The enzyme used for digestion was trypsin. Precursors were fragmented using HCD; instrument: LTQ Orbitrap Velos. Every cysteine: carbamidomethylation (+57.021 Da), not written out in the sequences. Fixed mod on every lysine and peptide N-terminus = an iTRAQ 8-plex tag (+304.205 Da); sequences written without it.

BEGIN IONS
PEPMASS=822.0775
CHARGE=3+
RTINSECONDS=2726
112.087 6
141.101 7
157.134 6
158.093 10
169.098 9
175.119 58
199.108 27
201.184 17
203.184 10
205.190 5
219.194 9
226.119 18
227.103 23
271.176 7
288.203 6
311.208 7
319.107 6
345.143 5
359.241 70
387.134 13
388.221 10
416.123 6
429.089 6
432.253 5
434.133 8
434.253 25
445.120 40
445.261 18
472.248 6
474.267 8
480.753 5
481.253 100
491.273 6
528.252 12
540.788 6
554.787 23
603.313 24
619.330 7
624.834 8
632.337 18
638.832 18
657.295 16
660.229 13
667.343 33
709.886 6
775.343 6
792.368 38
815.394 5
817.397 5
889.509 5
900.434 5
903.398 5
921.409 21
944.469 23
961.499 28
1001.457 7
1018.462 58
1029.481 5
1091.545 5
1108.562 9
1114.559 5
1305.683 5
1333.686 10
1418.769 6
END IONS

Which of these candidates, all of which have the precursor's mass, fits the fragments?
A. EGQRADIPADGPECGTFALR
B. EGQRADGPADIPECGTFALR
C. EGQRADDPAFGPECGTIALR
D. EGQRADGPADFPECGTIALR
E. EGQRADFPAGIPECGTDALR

Choose E, EGQRADFPAGIPECGTDALR.

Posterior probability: 99%
Peak annotations: 112.087 Imm-R-NH3, 141.101 int PA-CO, 158.093 y1-NH3, 169.098 int PA, 175.119 y1, 199.108 int PE-CO, 226.119 int PAG, 227.103 int PE, 271.176 y2-NH3, 288.203 y2, 319.107 int CGT, 345.143 int GTDA, 359.241 y3, 387.134 int PEC, 388.221 b4 2+, 434.133 int CGTD, 434.253 b1, 472.248 b6-H2O 2+, 474.267 y4, 481.253 b6 2+, 491.273 b2, 554.787 b7 2+, 603.313 b8 2+, 619.330 b3, 632.337 y6, 638.832 b9 2+, 660.229 int PECGTD, 667.343 b10 2+, 775.343 y7-NH3, 792.368 y7, 903.398 y8-H2O, 921.409 y8, 944.469 b6-NH3, 961.499 b6, 1018.462 y9, 1091.545 b7-NH3, 1108.562 b7, 1305.683 a10, 1333.686 b10